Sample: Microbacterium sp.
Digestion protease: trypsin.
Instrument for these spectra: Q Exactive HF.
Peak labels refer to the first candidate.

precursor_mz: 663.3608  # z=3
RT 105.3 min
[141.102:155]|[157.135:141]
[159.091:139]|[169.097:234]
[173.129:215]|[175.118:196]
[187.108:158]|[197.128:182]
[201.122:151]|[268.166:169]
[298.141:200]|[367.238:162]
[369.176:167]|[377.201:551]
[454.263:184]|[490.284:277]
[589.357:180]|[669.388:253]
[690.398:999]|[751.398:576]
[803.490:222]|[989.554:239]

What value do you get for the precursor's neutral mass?
Applying (m/z − 1.00728) × 3 yields 1987.061 Da.

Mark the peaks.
[(377.201, "y3"), (490.284, "y4"), (589.357, "y5"), (690.398, "y6"), (803.490, "y7"), (989.554, "y9"), (169.097, "b2"), (268.166, "b3"), (367.238, "b4"), (454.263, "b5"), (751.398, "b8"), (141.102, "a2"), (173.129, "TV-CO internal"), (187.108, "VS internal"), (197.128, "PV internal"), (201.122, "TV internal"), (298.141, "PAE internal")]

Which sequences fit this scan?
  APVVSPAEFTDAITVITEK, 0.99

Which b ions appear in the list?
b2, b3, b4, b5 and b8.

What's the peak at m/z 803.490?
The peak at m/z 803.490 belongs to y7, i.e. the last 7 residues (ITVITEK), charge 1+.